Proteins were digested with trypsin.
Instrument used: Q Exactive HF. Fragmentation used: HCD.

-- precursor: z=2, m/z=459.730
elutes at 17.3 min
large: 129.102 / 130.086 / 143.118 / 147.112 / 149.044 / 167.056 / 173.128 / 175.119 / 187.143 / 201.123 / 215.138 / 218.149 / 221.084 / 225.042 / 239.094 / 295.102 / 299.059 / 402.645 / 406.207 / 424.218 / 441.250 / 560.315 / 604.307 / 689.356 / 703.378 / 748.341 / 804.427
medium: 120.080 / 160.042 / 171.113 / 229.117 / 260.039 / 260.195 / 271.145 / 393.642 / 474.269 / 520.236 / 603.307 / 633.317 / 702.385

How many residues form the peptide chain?
8 amino acid residues.

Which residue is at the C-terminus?
Arginine (R).

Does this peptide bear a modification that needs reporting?
No, none to report.

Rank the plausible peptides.
* GLDLETDR [0.95]

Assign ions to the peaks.
143.12 → a2
171.11 → b2
175.12 → y1
520.24 → y4
633.32 → y5
748.34 → y6

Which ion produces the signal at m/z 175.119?
m/z 175.119 corresponds to y1, i.e. the last residue (R), charge 1+.